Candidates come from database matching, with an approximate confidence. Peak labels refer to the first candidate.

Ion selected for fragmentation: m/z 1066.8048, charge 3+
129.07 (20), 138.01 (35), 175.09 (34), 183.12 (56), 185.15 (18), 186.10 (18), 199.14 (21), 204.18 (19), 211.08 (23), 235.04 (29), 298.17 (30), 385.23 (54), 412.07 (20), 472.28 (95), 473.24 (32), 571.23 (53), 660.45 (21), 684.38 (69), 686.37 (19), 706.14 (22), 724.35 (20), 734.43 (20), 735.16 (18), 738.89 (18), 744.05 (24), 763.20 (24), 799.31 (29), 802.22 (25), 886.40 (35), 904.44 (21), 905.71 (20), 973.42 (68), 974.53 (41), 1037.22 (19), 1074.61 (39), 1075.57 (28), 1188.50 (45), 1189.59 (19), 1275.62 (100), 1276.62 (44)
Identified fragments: none
Best match: no peptide assigned

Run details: Sample species: Mus musculus. The instrument was Orbitrap Fusion Lumos. MS2 resolution: low (0.5 m/z tolerance).